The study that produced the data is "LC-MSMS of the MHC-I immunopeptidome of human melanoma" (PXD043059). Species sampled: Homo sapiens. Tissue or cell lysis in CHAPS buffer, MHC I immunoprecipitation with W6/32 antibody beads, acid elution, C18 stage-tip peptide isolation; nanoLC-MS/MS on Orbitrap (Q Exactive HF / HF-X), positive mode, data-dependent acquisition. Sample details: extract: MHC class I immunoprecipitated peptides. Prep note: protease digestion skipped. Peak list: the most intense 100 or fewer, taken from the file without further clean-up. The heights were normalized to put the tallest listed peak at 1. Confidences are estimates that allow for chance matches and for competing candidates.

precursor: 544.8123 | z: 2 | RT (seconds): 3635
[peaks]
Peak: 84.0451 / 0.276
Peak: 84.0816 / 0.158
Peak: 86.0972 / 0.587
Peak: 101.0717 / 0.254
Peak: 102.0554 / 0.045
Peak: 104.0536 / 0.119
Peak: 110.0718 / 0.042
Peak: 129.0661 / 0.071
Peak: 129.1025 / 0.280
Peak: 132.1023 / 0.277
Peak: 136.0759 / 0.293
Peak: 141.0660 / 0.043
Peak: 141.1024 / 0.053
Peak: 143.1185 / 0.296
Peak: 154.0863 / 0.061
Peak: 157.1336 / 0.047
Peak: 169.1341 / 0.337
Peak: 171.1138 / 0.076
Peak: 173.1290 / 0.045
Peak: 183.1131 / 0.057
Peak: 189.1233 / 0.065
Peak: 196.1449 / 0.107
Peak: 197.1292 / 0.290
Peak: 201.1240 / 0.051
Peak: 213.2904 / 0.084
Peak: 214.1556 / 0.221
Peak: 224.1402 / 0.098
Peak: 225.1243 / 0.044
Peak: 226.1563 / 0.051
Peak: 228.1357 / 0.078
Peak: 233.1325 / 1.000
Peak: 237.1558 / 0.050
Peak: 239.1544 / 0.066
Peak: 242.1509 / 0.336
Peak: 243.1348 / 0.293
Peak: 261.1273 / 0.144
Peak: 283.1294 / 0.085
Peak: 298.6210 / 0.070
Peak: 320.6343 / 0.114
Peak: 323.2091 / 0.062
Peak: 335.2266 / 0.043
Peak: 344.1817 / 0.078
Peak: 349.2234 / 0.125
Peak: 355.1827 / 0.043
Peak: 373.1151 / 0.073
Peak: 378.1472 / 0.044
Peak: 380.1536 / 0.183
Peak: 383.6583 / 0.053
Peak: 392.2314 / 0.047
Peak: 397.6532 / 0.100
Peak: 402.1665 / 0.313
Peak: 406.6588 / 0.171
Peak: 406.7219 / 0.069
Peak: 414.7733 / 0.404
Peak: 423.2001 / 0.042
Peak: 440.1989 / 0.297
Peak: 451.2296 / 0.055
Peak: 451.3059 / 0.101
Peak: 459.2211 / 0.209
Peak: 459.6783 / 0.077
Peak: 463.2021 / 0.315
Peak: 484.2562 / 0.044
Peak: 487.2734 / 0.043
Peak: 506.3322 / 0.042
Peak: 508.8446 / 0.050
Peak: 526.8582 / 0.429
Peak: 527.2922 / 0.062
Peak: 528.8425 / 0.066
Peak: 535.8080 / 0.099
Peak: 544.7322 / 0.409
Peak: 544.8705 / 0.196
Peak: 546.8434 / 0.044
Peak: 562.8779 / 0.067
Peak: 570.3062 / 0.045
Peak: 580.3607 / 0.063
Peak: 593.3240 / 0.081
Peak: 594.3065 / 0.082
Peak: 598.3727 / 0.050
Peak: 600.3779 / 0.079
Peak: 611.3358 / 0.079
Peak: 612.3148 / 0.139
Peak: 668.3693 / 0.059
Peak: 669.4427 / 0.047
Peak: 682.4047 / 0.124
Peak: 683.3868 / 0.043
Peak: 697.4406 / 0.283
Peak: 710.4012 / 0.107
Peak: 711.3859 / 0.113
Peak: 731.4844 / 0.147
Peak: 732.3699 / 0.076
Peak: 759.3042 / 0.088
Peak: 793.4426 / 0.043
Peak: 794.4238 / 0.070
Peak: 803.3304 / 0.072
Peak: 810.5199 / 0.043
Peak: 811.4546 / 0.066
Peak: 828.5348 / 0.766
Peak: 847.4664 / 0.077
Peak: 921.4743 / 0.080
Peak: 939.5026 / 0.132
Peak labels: 132.1023 -> y1 +L; 847.4664 -> y7; 242.1509 -> b2 +QL; 243.1348 -> y2-17; 344.1817 -> y3-17; 224.1402 -> b2-18; 225.1243 -> b2-17; 355.1827 -> b3-18; 484.2562 -> b4-17; 611.3358 -> b5-18; 612.3148 -> b5-17; 710.4012 -> b6-18; 711.3859 -> b6-17; 811.4546 -> b7-18; 406.7219 -> b7-17^2; 939.5026 -> b8-18; 101.0717 -> a1; 214.1556 -> a2; 535.8080 -> precursor-18^2; 487.2734 -> MKQV internal; 84.0451 -> Q-17 immonium; 84.0816 -> K-17 immonium; 86.0972 -> L/I immonium; 104.0536 -> M immonium
Potential peptides:
1) QLMKQVTQL: 90%
Modified residues: none | Monoisotopic mass: 1087.6060 Da | Precursor mass error: +3.7 ppm | Explained intensity: 26% | Bond coverage: 2 of 8 | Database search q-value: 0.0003 | Protein match: Eukaryotic translation initiation factor 4 gamma 1 (EIF4G1, Q04637) | Protein's organism: Homo sapiens